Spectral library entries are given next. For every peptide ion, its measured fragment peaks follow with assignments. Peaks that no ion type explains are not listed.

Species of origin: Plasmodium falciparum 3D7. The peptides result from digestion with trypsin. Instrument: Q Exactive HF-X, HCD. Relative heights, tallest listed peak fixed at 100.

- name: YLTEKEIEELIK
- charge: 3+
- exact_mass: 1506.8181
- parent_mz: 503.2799
M/Z	RelativeIntensity	Ion
129.103	35	y(1)-H2O
136.076	100	imm(Y)
147.113	17	y(1)
249.161	37	a(2)
260.198	9	y(2)
485.261	2	internal-IEEL
501.298	7	y(8)^2+
616.345	8	y(10)^2+
631.363	7	y(5)
744.451	6	y(6)
873.498	8	y(7)
1001.583	6	y(8)
Match probability: 99%

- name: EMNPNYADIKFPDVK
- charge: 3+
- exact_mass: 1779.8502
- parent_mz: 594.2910
M/Z	RelativeIntensity	Ion
129.103	100	y(1)-H2O
136.076	52	imm(Y)
147.113	43	y(1)
233.096	30	a(2)
246.182	59	y(2)
357.120	14	b(3)-H2O
375.164	10	internal-PNY
458.261	28	y(4)
561.228	10	internal-PNYAD
605.329	18	y(5)
674.310	8	internal-PNYADI
733.424	7	y(6)
961.527	12	y(8)
1032.571	10	y(9)
Match probability: 99%

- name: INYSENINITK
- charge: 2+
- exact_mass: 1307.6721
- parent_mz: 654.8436
M/Z	RelativeIntensity	Ion
129.103	100	y(1)-H2O
147.113	41	y(1)
200.139	16	a(2)
228.135	41	b(2)
475.288	11	y(4)
702.419	5	y(6)
831.452	9	y(7)
918.488	15	y(8)
1081.549	19	y(9)
1195.599	5	y(10)
Match probability: 99%